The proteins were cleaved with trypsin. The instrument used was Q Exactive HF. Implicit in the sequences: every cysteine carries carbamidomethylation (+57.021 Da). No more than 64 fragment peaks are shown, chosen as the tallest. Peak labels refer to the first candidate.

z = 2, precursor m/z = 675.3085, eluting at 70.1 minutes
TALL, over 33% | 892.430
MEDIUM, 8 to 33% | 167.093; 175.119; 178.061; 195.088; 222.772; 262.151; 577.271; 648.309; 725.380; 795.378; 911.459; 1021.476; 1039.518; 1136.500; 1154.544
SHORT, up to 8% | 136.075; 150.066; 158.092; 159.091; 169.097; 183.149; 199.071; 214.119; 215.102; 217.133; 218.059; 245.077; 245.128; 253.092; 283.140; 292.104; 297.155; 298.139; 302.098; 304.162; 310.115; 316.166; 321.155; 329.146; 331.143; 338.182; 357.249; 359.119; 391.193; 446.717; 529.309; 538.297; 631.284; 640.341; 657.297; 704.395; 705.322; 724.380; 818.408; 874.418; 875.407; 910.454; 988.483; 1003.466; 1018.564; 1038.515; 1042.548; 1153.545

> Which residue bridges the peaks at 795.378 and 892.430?
Observed difference: 97.052. Matching residue: proline (P). Residue mass: 97.053.

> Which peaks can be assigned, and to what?
175.119 -> y1 +R | 262.151 -> y2 +S | 391.193 -> y3 +E | 577.271 -> y4 +W | 648.309 -> y5 +A | 795.378 -> y6 +F | 892.430 -> y7 +P | 446.717 -> y7 2+ | 1021.476 -> y8 +E | 1136.500 -> y9 +D | 214.119 -> b3 +GGV | 329.146 -> b4 +D | 158.092 -> y1-NH3 | 631.284 -> y5-NH3 | 874.418 -> y7-H2O | 875.407 -> y7-NH3 | 1003.466 -> y8-H2O | 215.102 -> int(VD) | 217.133 -> int(PF-CO) | 245.077 -> int(DE) | 245.128 -> int(PF) | 316.166 -> int(PFA) | 159.091 -> imm W

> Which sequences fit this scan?
GGVDEPFAWESR
Confidence: high, 99%

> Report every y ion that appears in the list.
y1, y2, y3, y4, y5, y6, y7, y8 and y9.